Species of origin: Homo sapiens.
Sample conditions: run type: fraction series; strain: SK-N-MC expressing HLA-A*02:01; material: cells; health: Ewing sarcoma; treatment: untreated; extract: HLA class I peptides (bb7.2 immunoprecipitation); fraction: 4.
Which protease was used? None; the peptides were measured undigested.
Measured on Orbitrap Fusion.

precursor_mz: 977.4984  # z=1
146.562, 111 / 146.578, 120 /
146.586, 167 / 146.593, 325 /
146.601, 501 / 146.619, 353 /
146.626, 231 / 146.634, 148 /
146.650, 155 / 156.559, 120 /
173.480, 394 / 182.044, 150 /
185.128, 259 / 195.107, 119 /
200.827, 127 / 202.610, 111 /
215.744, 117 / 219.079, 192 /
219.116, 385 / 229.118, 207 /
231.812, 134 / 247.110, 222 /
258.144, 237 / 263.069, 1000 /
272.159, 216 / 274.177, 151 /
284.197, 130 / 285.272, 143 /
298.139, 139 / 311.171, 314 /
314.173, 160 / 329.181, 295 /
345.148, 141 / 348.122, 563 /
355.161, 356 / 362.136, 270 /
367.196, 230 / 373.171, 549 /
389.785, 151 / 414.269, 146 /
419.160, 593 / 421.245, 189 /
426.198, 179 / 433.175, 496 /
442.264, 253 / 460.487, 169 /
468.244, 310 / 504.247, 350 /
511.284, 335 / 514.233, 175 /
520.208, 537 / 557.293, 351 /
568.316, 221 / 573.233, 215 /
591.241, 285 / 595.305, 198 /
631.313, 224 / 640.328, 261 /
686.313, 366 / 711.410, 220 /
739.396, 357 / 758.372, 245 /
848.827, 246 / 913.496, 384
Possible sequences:
1. ALSGLDM[Oxidation]VGV (90%)
Chemical formula: C41H72N10O15S
Explained intensity: 19%
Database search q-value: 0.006
Species: Homo sapiens
Residues whose order the peaks leave open: A1-L2, V8-V10
Fragment assignments:
y3	274.177
b2	185.128
b3	272.159
b4	329.181
b5	442.264
b6	557.293
y6-18	631.313
b7-64	640.328
b7-18	686.313
b8-64	739.396
a5	414.269
p-64	913.496